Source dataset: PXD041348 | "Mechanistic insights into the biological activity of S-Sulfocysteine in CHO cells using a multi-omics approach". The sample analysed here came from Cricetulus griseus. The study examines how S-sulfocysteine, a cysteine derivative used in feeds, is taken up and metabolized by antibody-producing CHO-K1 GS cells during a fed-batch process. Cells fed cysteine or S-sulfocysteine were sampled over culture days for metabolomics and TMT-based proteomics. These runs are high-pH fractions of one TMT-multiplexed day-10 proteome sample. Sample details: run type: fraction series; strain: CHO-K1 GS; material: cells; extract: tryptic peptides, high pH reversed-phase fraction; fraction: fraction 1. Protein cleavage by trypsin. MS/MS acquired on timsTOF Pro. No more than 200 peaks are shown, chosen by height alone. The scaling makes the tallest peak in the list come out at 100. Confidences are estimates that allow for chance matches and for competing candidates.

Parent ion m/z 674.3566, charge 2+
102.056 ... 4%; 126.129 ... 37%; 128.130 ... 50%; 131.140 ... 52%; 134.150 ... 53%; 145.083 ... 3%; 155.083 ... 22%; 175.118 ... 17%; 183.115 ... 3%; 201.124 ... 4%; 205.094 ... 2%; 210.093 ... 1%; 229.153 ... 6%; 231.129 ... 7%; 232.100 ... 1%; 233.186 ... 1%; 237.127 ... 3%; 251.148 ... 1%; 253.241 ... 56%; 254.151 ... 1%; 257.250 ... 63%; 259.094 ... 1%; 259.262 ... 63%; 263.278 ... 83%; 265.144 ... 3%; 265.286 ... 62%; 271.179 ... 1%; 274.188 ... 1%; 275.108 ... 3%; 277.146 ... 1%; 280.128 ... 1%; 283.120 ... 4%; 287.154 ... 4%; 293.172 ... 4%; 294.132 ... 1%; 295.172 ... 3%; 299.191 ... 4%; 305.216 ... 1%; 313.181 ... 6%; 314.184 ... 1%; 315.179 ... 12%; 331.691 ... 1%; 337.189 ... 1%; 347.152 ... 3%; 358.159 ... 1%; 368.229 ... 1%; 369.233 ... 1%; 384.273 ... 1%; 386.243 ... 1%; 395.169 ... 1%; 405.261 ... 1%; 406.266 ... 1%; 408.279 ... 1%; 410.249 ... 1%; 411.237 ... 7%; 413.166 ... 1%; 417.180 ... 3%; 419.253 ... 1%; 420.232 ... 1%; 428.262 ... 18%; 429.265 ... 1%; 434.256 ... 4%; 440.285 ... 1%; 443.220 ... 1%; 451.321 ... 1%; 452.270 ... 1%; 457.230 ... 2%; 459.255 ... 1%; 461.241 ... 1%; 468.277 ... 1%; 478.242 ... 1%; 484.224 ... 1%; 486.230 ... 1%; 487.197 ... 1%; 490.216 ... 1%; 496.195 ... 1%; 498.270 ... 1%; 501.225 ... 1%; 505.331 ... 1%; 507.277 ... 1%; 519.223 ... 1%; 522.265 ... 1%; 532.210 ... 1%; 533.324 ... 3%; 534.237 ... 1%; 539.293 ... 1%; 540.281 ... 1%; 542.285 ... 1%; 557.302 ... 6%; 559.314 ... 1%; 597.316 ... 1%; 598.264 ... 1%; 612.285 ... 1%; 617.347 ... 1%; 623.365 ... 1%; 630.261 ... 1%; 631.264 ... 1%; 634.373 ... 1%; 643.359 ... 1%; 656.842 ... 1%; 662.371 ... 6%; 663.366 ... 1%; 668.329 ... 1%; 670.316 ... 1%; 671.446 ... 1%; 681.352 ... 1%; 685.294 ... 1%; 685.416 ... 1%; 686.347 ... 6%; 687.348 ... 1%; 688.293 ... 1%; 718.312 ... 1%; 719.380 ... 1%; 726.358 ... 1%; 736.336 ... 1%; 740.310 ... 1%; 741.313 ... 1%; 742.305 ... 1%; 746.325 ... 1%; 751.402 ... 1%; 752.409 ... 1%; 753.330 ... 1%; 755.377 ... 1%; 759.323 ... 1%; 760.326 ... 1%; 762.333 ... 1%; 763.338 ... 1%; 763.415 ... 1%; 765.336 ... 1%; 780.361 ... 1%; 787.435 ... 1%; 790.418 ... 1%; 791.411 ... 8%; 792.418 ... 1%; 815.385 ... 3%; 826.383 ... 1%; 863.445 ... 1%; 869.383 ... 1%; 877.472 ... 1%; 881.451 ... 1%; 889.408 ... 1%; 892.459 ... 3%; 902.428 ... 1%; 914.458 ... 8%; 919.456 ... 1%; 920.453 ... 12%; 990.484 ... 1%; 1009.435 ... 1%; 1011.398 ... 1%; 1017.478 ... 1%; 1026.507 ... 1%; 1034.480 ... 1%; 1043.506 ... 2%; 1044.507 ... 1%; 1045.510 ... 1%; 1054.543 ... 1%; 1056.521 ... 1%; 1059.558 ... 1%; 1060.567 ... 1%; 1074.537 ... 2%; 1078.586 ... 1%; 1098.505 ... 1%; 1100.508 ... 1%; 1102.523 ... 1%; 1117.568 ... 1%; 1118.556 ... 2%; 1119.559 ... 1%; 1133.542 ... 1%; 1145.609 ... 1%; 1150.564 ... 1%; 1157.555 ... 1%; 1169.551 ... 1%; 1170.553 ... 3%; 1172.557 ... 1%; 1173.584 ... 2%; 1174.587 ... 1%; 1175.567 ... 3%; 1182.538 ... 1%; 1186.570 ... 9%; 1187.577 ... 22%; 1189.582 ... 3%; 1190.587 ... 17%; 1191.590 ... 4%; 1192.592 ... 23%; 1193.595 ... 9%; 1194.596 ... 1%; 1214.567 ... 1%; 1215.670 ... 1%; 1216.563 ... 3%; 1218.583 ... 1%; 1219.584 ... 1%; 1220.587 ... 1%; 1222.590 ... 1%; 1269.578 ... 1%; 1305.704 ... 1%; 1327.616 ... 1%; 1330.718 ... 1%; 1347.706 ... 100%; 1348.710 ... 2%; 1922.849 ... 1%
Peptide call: [TMTpro]-EVEEEPGVR
ID confidence: 90%
Modifications: a TMTpro tag on the N-terminus
Precursor error: -1.2 ppm
Share of listed intensity explained: 41%
Stretches of unproven order: P6-G7
What each peak is: 102.056 E immonium; 126.129 tag reporter; 128.130 tag reporter; 131.140 tag reporter; 134.150 tag reporter; 175.118 y1; 274.188 y2; 305.216 intact tag; 406.266 a1; 410.249 y4-18; 411.237 y4-17; 428.262 y4; 429.265 y4 isotope; 434.256 b1; 505.331 a2; 533.324 b2; 539.293 y5-18; 540.281 y5-17; 557.302 y5; 634.373 a3; 662.371 b3; 668.329 y6-18; 686.347 y6; 687.348 y6 isotope; 763.415 a4; 791.411 b4; 792.418 b4 isotope; 815.385 y7; 892.459 a5; 902.428 b5-18; 914.458 y8; 920.453 b5; 1056.521 b7-18; 1074.537 b7; 1173.584 b8; 1174.587 b8 isotope; 1347.706 p; 1348.710 p isotope